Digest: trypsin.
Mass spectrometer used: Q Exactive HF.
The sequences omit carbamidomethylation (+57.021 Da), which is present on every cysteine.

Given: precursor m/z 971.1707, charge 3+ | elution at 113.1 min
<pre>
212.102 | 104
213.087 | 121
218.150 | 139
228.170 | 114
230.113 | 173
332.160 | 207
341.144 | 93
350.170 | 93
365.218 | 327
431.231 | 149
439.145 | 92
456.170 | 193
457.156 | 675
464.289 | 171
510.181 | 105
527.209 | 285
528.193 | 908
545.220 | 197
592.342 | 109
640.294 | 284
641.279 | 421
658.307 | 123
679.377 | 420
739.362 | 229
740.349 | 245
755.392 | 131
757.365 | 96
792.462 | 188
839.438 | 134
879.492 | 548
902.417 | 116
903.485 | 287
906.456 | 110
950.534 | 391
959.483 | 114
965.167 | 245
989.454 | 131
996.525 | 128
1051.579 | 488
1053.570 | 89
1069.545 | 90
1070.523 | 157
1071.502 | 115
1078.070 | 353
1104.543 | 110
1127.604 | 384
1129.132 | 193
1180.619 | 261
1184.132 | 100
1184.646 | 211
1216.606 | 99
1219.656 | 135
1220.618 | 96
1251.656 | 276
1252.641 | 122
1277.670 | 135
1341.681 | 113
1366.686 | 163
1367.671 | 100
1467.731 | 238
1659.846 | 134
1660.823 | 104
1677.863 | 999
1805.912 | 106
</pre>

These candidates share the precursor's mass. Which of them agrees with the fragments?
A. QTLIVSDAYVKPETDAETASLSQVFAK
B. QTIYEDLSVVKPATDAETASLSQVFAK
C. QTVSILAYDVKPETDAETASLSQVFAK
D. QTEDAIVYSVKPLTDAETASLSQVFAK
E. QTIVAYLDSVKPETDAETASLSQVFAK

D, QTEDAIVYSVKPLTDAETASLSQVFAK. b and y ions matched to peaks: 17 for A, 16 for B, 16 for C, 27 for D and 16 for E.

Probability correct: 99%
Peak labels: 212.10: b(2)-H2O, 213.09: b(2)-NH3, 218.15: y(2), 228.17: VK internal, 230.11: b(2), 332.16: VYS-H2O internal, 341.14: b(3)-H2O, 350.17: VYS internal, 365.22: y(3), 456.17: b(4)-H2O, 457.16: b(4)-NH3, 464.29: y(4), 527.21: b(5)-H2O, 528.19: b(5)-NH3, 545.22: b(5), 592.34: y(5), 640.29: b(6)-H2O, 641.28: b(6)-NH3, 658.31: b(6), 679.38: y(6), 739.36: b(7)-H2O, 740.35: b(7)-NH3, 757.37: b(7), 792.46: y(7), 839.44: y(16)++, 879.49: y(8), 902.42: b(8)-H2O, 903.49: y(17)++, 950.53: y(9), 965.17: precursor-H2O+++, 989.45: b(9)-H2O, 996.53: y(19)++, 1051.58: y(10), 1069.55: y(20)-NH3++, 1078.07: y(20)++, 1127.60: y(21)++, 1180.62: y(11), 1184.13: y(22)++, 1216.61: b(11)-H2O, 1219.66: y(23)++, 1251.66: y(12), 1341.68: y(25)++, 1366.69: y(13), 1467.73: y(14), 1659.85: y(16)-H2O, 1660.82: b(15), 1677.86: y(16)